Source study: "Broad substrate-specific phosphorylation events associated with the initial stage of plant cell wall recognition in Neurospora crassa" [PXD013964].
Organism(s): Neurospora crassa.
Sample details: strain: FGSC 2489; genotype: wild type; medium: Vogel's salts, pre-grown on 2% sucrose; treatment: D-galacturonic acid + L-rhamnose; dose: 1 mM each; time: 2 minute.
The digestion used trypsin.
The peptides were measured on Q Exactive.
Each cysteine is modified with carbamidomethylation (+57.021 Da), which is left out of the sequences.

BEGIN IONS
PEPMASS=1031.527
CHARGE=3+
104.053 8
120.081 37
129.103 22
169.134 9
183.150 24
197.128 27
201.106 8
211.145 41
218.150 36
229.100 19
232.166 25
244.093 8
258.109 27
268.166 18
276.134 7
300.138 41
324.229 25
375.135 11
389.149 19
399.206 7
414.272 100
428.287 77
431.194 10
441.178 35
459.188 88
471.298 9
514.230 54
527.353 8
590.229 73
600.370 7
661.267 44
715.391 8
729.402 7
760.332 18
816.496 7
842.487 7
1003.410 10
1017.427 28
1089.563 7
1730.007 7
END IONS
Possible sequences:
* [Gln->pyro-Glu]-QYSPMAVNEM[Oxidation]VPLIFAGVNGFLDSVPVAK	high
Modified residues: cyclisation to pyroglutamate on the N-terminus and oxidation on M10; Elemental formula: C142H218N32O41S2; Calculated monoisotopic mass: 3091.5399 Da; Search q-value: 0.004
Peak assignments:
218.15 y2
414.27 y4
600.37 y6
715.39 y7
459.19 b4
590.23 b5
661.27 b6
760.33 b7
1003.41 b9
129.10 y1-H2O
441.18 b4-H2O
431.19 a4
169.13 internal-VP-CO
183.15 internal-PL-CO
197.13 internal-VP
201.11 internal-PM-CO
211.15 internal-PL
229.10 internal-PM
244.09 internal-NE
268.17 internal-PVA
276.13 internal-FAG
300.14 internal-PMA
324.23 internal-PLI
399.21 internal-PMAV
471.30 internal-PLIF
104.05 immonium M
120.08 immonium F